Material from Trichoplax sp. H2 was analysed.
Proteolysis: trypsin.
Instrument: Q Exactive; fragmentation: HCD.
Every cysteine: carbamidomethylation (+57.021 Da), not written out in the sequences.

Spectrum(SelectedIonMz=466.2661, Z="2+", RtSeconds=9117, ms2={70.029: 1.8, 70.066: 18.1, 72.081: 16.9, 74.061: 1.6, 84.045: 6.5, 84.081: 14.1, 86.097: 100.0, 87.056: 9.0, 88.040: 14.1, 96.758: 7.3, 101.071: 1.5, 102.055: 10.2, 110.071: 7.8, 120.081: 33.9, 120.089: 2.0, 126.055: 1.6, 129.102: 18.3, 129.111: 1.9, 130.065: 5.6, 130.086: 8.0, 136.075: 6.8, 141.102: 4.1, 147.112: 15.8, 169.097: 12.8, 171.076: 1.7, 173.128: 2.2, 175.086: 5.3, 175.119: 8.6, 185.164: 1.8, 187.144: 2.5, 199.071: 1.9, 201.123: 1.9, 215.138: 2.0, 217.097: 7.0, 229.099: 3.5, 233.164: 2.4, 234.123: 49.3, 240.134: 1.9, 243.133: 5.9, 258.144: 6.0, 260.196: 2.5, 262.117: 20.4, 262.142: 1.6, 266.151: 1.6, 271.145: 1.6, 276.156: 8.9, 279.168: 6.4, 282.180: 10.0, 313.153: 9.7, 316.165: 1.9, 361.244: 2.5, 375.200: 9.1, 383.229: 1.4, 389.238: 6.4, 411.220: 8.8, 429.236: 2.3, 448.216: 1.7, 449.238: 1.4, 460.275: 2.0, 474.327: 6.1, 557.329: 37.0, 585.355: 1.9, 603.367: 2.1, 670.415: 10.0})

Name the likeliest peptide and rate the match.
NFIPAIEK
Probability correct: 99%
Could also be: none in contention

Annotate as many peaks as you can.
70.066 [immonium P], 84.045 [immonium E-H2O], 84.081 [immonium K-NH3], 86.097 [immonium L/I], 87.056 [a_1], 102.055 [immonium E], 120.081 [immonium F], 129.102 [y_1-H2O], 130.086 [y_1-NH3], 141.102 [PA-CO internal], 147.112 [y_1], 169.097 [PA internal], 215.138 [IE-CO internal], 234.123 [a_2], 243.133 [IE internal], 258.144 [y_2-H2O], 262.117 [b_2], 276.156 [y_2], 279.168 [y_5²⁺], 282.180 [IPA internal], 375.200 [b_3], 389.238 [y_3], 411.220 [PAIE internal], 460.275 [y_4], 557.329 [y_5], 670.415 [y_6]